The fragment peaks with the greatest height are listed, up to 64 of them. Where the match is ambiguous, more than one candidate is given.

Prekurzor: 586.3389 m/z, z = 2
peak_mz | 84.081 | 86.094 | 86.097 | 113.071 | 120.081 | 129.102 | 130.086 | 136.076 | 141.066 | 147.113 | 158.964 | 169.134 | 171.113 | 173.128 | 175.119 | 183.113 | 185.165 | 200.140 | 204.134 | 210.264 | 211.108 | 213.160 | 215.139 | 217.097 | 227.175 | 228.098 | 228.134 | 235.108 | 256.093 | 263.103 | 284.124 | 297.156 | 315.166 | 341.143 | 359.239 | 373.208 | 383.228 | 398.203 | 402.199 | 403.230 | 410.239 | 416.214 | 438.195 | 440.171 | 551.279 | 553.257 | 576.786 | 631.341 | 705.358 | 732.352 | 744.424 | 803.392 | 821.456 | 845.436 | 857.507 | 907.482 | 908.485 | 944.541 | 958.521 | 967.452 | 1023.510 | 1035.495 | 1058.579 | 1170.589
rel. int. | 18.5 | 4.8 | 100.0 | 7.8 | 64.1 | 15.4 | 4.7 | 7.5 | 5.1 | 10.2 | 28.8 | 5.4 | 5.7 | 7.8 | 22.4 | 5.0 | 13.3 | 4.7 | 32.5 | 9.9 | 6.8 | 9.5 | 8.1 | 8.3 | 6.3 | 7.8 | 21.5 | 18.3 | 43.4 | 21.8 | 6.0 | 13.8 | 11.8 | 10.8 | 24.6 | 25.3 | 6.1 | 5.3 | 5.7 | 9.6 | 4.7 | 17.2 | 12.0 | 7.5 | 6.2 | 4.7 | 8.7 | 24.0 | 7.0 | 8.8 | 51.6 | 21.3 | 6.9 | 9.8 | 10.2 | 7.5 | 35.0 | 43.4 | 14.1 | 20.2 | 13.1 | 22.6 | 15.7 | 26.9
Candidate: INSILIDVER
Estimated probability: 99%
Mods: none
Calculated monoisotopic mass: 1170.6608 Da
Precursor mass error: +2.1 ppm
Bonds covered: 7 of 9
Species: Candidatus Nitrosocaldus
Annotation: 86.097 imm. L/I; 175.119 y1+; 200.140 a2+; 211.108 b2-NH3+; 228.134 b2+; 297.156 b3-H2O+; 315.166 b3+; 403.230 y3+; 410.239 b4-H2O+; 631.341 y5+; 744.424 y6+; 857.507 y7+; 944.541 y8+; 1058.579 y9+

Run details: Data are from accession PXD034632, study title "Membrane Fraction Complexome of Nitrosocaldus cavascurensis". Taxon: Candidatus Nitrosocaldus cavascurensis. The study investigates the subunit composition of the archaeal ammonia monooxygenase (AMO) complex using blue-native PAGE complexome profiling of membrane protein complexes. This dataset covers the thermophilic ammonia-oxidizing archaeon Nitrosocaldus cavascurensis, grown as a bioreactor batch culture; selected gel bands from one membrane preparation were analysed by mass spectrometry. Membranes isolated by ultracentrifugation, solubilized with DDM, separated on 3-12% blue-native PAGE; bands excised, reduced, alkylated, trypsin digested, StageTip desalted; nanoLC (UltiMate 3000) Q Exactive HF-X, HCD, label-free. Conditions of this sample: material: cell membrane fraction; medium: freshwater medium with 1 mM ammonium chloride and 1 mM pyruvate; setting: bioreactor batch culture at 68 °C, pH 7.0; extract: n-dodecyl-beta-D-maltoside solubilized membrane proteins, blue-native PAGE gel bands. The peptides result from digestion with trypsin. These are deconvoluted peaks, so an ion of higher charge, the precursor included, can appear at its 1+ m/z.